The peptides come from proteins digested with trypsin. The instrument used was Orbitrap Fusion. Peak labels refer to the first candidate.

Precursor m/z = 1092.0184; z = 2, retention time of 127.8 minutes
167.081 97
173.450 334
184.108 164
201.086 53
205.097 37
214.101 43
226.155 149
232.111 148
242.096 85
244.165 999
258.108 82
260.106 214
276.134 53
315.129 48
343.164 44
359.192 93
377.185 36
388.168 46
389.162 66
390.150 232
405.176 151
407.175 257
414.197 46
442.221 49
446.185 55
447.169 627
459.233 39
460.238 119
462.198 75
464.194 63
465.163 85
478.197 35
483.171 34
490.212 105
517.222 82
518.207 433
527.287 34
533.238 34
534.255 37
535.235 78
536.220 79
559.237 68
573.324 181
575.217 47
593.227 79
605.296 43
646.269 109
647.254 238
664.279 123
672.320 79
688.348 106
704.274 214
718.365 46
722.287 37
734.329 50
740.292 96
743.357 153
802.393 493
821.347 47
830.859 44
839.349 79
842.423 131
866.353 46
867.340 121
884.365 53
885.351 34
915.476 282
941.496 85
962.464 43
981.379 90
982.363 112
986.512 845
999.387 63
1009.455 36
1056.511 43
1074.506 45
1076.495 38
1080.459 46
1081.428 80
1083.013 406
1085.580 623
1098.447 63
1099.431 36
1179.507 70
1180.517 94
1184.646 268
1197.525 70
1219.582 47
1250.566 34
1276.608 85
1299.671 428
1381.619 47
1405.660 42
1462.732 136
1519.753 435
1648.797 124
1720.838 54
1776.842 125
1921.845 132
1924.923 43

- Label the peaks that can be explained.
  * 244.17 = y2
* 986.51 = y9
* 447.17 = b4-NH3
* 1085.58 = y10
* 802.39 = y7
* 1519.75 = y14
* 518.21 = b5-NH3
* 1299.67 = y12
* 1083.01 = parent-H2O(2+)
* 915.48 = y8
* 1184.65 = y11
* 407.18 = b3
* 647.25 = b6-NH3
* 390.15 = b3-NH3
* 704.27 = b7-NH3
* 260.11 = b2
* 573.32 = y5
* 405.18 = int(FGAE)
* 226.16 = y2-H2O
* 232.11 = a2
* 1462.73 = y13
* 1921.85 = b18-H2O
* 1776.84 = y17
* 1648.80 = y15
* 664.28 = b6
* 867.34 = b8-NH3
* 460.24 = y4
* 982.36 = b9-NH3
* 646.27 = b6-H2O
* 688.35 = y6
* 1180.52 = b11-NH3
* 359.19 = y3
* 981.38 = b9-H2O
* 465.16 = int(EGYD)
* 242.10 = b2-H2O
* 517.22 = b5-H2O
* 258.11 = int(GAE)
* 1081.43 = b10-NH3
* 535.24 = b5
* 1197.53 = b11
* 1179.51 = b11-H2O
* 389.16 = b3-H2O
* 464.19 = b4
* 999.39 = b9
* 1098.45 = b10
* 446.19 = b4-H2O
* 276.13 = int(FGA)
* 201.09 = int(AE)
* 884.37 = b8
* 442.22 = y4-H2O
* 315.13 = int(GAEG)
* 1381.62 = b13
* 1080.46 = b10-H2O
* 866.35 = b8-H2O
* 414.20 = int(AIND)
* 962.46 = y18(2+)
* 205.10 = int(FG)
* 1250.57 = b12-H2O

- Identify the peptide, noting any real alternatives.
  QMFGAEGYDVVAINDLTDPK, probability 99%